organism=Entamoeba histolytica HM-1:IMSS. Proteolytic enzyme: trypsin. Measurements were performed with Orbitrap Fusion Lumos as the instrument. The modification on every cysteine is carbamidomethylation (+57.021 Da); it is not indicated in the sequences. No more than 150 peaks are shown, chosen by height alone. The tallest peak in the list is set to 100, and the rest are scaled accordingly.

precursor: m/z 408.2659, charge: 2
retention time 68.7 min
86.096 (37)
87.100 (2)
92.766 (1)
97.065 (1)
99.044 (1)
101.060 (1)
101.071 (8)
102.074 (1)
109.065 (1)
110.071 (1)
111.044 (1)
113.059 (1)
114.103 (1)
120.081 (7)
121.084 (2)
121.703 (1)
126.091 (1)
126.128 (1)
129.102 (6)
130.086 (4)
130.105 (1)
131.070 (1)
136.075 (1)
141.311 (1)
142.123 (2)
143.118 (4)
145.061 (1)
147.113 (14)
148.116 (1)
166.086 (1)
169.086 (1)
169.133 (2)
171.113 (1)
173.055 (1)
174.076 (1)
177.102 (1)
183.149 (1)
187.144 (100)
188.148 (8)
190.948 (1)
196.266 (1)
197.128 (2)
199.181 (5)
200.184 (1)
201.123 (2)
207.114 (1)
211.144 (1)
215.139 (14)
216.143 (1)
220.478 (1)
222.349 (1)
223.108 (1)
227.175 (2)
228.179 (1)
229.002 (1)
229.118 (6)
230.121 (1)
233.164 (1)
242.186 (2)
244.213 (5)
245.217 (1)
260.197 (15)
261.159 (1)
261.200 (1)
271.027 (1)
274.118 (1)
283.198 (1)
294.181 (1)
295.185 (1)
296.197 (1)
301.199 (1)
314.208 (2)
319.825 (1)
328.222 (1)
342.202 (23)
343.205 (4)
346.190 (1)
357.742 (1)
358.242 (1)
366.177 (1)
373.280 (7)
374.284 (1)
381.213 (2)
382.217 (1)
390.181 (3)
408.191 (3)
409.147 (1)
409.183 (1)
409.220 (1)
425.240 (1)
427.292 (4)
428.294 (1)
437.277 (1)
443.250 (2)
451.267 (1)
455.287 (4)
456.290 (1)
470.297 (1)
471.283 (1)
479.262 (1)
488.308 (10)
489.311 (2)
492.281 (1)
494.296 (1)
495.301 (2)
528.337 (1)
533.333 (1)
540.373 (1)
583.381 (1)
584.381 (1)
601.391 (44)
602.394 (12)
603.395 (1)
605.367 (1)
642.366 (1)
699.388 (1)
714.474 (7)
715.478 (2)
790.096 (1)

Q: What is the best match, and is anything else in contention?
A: TLLDIIK [confident, 98%]

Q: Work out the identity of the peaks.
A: a2 = 187.144, y5 = 601.391, L/I immonium = 86.096, int(LLD) = 342.202, y2 = 260.197, b2 = 215.139, y1 = 147.113, y5 iso1 = 602.394, y4 = 488.308, a2 iso1 = 188.148, y3 = 373.280, y6 = 714.474, y1-H2O = 129.102, int(LD) = 229.118, int(LL-CO) = 199.181, int(LLDI) = 455.287, y1-NH3 = 130.086, int(LLD) iso1 = 343.205, y6 iso1 = 715.478, L/I immonium iso1 = 87.100, int(LD-CO) = 201.123, y4 iso1 = 489.311, y2-H2O = 242.186, int(LL) = 227.175, b2-H2O = 197.128, b4 = 443.250, y2 iso1 = 261.200, b2 iso1 = 216.143, y3 iso1 = 374.284, y1 iso1 = 148.116, b4-H2O = 425.240, int(LLDI) iso1 = 456.290, y6^2+ = 357.742, y5-H2O = 583.381, y4-H2O = 470.297, int(LL-CO) iso1 = 200.184, y5 iso2 = 603.395, int(LD) iso1 = 230.121, y5^2+ = 301.199, y1-H2O iso1 = 130.105, b3 = 328.222, y5-H2O iso1 = 584.381, y6^2+ iso1 = 358.242, y4-NH3 = 471.283, int(LL) iso1 = 228.179

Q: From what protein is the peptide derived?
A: glutamine--tRNA ligase (EHI_062700, C4M1P6), residues 30 to 36 (shared; other genes: 1).

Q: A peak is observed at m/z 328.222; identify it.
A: m/z 328.222 is identified as b3, representing the first 3 residues (TLL), charge 1+.